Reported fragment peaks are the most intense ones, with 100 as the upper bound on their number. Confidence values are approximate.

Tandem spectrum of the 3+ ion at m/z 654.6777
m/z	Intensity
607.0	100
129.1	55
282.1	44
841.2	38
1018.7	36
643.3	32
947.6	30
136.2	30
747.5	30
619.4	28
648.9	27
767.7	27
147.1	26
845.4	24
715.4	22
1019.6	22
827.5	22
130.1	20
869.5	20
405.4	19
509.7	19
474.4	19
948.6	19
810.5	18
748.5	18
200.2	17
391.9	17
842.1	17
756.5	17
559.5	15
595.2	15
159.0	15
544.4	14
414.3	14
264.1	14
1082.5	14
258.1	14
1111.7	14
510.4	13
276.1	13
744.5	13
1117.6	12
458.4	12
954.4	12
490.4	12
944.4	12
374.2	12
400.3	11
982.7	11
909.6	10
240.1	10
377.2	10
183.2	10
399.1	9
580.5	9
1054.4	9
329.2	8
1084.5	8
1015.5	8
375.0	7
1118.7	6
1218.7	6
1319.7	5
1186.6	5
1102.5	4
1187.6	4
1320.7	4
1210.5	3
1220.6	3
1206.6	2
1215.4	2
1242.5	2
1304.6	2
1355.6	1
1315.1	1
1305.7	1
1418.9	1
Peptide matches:
* SGHFDVTTVASIKEITEK (99%)
Modified residues: none | Theoretical neutral mass: 1961.0106 Da | Precursor mass error: +0.4 ppm | Explained intensity: 62% | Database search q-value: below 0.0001 | From protein: Disks large homolog 5 (Dlg5, E9Q9R9) | Protein positions: 1797-1814 | Taxon: Mus musculus | Measured neutral mass: 1961.011 Da
Annotated peaks: y16+++ 607.0, y1-H2O 129.1, b3 282.1, y15++ 841.2, y9 1018.7, b6 643.3, y8 947.6, y6 747.5, y5 619.4, parent-H2O+++ 648.9, y14++ 767.7, y1 147.1, b8 845.4, y9 iso1 1019.6, b8-H2O 827.5, y8++ 474.4, y8 iso1 948.6, y6 iso1 748.5, y10++ 559.5, b5 544.4, y2-H2O 258.1, y2 276.1, b7 744.5, y10 1117.6, y4 490.4, b9 944.4, y16++ 909.6, y3 377.2, b11-H2O 1084.5, b10 1015.5, y10 iso1 1118.7, y11 1218.7, y12 1319.7, b11 1102.5, y12 iso1 1320.7, y13 1418.9

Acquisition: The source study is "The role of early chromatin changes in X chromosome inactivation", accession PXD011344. Sample source (organism): Mus musculus. Sample conditions: strain: TX1072 female embryonic stem cell line or derived clone; material: embryonic stem cell nuclear extract; extract: anti-FLAG immunoprecipitation, on-bead digest. Peptides were generated by digestion with trypsin. The mass spectrometer used was Orbitrap Fusion, with HCD as the fragmentation method. Low-resolution MS/MS; allow 0.5 m/z on fragment masses.